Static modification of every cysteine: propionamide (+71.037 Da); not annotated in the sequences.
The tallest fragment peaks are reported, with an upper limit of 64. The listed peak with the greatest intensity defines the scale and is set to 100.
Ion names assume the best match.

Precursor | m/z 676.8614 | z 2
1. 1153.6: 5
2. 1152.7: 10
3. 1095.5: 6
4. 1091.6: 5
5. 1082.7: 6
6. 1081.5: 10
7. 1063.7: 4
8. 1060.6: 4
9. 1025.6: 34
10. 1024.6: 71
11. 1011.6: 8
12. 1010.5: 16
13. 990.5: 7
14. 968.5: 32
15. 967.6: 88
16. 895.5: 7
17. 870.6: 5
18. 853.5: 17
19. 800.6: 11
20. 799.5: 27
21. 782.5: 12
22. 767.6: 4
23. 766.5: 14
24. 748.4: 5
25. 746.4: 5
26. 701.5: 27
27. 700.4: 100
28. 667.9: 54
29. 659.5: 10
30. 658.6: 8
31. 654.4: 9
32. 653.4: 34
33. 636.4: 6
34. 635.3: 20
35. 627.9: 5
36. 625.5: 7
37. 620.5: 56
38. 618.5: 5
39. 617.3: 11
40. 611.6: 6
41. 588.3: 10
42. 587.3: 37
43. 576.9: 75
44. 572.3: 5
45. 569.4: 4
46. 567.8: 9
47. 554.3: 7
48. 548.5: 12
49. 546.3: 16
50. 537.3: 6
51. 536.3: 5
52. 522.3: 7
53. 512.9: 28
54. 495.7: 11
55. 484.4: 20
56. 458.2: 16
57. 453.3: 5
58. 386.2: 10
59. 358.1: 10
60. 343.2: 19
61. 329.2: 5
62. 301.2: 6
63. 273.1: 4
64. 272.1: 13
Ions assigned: [(272.1, "y2"), (301.2, "a4"), (329.2, "b4"), (343.2, "y3"), (386.2, "b5"), (458.2, "y4"), (484.4, "y9^2+"), (512.9, "y10^2+"), (536.3, "b7-18"), (537.3, "b7-17"), (548.5, "y11^2+"), (554.3, "b7"), (567.8, "y12-18^2+"), (576.9, "y12^2+"), (587.3, "y5"), (588.3, "y5 M+1"), (620.5, "y13^2+"), (635.3, "b8-18"), (653.4, "b8"), (654.4, "b8 M+1"), (667.9, "precursor-18^2+"), (700.4, "y6"), (701.5, "y6 M+1"), (748.4, "b9-18"), (766.5, "b9"), (767.6, "b9 M+1"), (782.5, "y7-17"), (799.5, "y7"), (800.6, "y7 M+1"), (853.5, "y8-17"), (870.6, "y8"), (895.5, "b10"), (967.6, "y9"), (968.5, "y9 M+1"), (1010.5, "b11"), (1011.6, "b11 M+1"), (1024.6, "y10"), (1025.6, "y10 M+1"), (1063.7, "b12-18"), (1081.5, "b12"), (1082.7, "b12 M+1"), (1095.5, "y11"), (1152.7, "y12"), (1153.6, "y12 M+1")]
Likeliest peptide: ISGAGPAVLEDAPR
Confidence: very high
Alternative assignments: none found
Theoretical neutral mass: 1351.7096 Da
Intensity explained: 87%
Backbone bonds with an ion: 12 of 13
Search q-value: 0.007

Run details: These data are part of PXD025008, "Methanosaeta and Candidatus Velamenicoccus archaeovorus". Conditions of this sample: run type: fraction series; organism: Methanosaeta and Candidatus Velamenicoccus archaeovorus (enrichment culture); material: cells; medium: methanogenic medium with limonene as carbon source; extract: 10 000 S pellet (10kS cells); fraction: gel slice 04. Cleavage enzyme: trypsin. The instrument in this experiment was LTQ Orbitrap Velos; ions were fragmented by CID. Expect fragment mass errors of up to 0.5 m/z.